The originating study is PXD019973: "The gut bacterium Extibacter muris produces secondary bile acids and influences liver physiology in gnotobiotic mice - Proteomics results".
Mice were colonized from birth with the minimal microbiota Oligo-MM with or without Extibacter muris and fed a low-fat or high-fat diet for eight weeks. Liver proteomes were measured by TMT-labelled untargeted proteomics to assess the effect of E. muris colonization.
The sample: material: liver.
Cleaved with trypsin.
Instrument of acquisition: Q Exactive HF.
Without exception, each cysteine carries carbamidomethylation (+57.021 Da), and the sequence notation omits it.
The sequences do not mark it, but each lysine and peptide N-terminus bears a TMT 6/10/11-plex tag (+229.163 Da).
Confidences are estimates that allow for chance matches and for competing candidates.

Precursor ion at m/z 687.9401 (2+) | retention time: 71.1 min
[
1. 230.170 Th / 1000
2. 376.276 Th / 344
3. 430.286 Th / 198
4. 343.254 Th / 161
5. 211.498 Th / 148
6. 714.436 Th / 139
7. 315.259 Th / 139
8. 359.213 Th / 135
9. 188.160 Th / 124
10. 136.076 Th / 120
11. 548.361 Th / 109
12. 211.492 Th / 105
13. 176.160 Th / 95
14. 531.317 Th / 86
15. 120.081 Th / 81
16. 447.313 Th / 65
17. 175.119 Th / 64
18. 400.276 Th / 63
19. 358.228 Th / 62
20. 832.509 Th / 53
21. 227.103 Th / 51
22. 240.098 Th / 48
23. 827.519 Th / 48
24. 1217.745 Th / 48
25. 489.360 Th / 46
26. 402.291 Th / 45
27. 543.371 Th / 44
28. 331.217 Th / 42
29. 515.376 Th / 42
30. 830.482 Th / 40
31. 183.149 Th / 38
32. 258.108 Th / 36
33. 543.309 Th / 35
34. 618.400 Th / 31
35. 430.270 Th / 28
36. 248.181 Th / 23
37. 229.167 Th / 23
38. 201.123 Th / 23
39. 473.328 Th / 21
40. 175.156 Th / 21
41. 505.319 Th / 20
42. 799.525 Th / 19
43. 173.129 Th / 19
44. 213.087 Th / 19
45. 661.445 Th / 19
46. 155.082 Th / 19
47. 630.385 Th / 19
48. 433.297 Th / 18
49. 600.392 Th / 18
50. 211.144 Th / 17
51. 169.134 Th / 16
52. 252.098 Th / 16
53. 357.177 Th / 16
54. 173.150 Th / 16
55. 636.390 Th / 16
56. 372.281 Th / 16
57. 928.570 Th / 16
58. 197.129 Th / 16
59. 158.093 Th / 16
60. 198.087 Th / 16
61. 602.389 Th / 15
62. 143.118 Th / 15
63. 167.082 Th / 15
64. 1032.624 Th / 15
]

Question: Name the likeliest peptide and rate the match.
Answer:
1. LSIGNITAK (99%)

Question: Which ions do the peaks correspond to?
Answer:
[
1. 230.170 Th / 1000 tag ion
2. 376.276 Th / 344 y1
3. 430.286 Th / 198 b2
4. 343.254 Th / 161 b1
5. 211.498 Th / 148 ?
6. 714.436 Th / 139 b5
7. 315.259 Th / 139 a1
8. 359.213 Th / 135 ?
9. 188.160 Th / 124 ?
10. 136.076 Th / 120 ?
11. 548.361 Th / 109 y3
12. 211.492 Th / 105 ?
13. 176.160 Th / 95 ?
14. 531.317 Th / 86 ?
15. 120.081 Th / 81 ?
16. 447.313 Th / 65 y2
17. 175.119 Th / 64 ?
18. 400.276 Th / 63 ?
19. 358.228 Th / 62 ?
20. 832.509 Th / 53 y6
21. 227.103 Th / 51 ?
22. 240.098 Th / 48 ?
23. 827.519 Th / 48 b6
24. 1217.745 Th / 48 ?
25. 489.360 Th / 46 ?
26. 402.291 Th / 45 a2
27. 543.371 Th / 44 b3
28. 331.217 Th / 42 ?
29. 515.376 Th / 42 a3
30. 830.482 Th / 40 ?
31. 183.149 Th / 38 ?
32. 258.108 Th / 36 ?
33. 543.309 Th / 35 ?
34. 618.400 Th / 31 ?
35. 430.270 Th / 28 ?
36. 248.181 Th / 23 ?
37. 229.167 Th / 23 ?
38. 201.123 Th / 23 ?
39. 473.328 Th / 21 ?
40. 175.156 Th / 21 ?
41. 505.319 Th / 20 ?
42. 799.525 Th / 19 a6
43. 173.129 Th / 19 ?
44. 213.087 Th / 19 ?
45. 661.445 Th / 19 y4
46. 155.082 Th / 19 ?
47. 630.385 Th / 19 ?
48. 433.297 Th / 18 ?
49. 600.392 Th / 18 b4
50. 211.144 Th / 17 ?
51. 169.134 Th / 16 ?
52. 252.098 Th / 16 ?
53. 357.177 Th / 16 ?
54. 173.150 Th / 16 ?
55. 636.390 Th / 16 ?
56. 372.281 Th / 16 ?
57. 928.570 Th / 16 b7
58. 197.129 Th / 16 ?
59. 158.093 Th / 16 ?
60. 198.087 Th / 16 ?
61. 602.389 Th / 15 ?
62. 143.118 Th / 15 ?
63. 167.082 Th / 15 ?
64. 1032.624 Th / 15 y8
]

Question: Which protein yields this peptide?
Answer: Adaptin ear-binding coat-associated protein 1 (Necap1, Q9CR95), residues 161 to 169.

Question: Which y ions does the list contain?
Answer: y1, y2, y3, y4, y6 and y8.

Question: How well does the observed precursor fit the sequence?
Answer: The mass error is +0.6 ppm, as the calculated m/z is 687.9397.